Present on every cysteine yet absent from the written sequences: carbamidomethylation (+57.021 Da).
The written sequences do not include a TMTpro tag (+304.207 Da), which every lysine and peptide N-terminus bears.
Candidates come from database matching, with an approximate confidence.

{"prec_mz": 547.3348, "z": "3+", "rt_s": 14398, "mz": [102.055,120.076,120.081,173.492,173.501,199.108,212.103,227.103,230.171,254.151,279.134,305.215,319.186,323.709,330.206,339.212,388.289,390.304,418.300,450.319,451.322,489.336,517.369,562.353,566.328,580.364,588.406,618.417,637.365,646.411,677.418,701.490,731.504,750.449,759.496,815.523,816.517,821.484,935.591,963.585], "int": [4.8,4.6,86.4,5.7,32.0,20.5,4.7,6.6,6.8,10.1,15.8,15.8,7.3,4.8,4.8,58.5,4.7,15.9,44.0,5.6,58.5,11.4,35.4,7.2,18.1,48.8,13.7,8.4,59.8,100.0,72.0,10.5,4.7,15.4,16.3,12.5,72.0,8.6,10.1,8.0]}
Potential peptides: {"LVEIGFPEK": "99%"}
Elemental formula: C65[13C]14H128N12[15N]4O20 | Calculated monoisotopic mass: 1638.9842 Da | Explained intensity: 73% | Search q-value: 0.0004 | Protein: E3 ubiquitin-protein ligase RNF213 (Rnf213, E9Q555) | Organism: Mus musculus
Identified fragments: {"646.411": "b(3)", "120.081": "imm F", "677.418": "y(3)", "816.517": "b(5)", "451.322": "y(1)", "339.212": "y(3)(2+)", "580.364": "y(2)", "418.300": "b(1)", "517.369": "b(2)", "199.108": "PE-CO internal", "759.496": "b(4)", "390.304": "a(1)", "305.215": "whole tag", "935.591": "a(6)", "618.417": "a(3)", "963.585": "b(6)", "562.353": "y(2)-H2O", "227.103": "PE internal", "330.206": "y(3)-H2O(2+)", "102.055": "imm E", "731.504": "a(4)"}

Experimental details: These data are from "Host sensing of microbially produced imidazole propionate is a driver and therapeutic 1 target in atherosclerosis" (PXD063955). The biological material was derived from Mus musculus. The digesting enzyme was trypsin. Acquired on Orbitrap Fusion with HCD.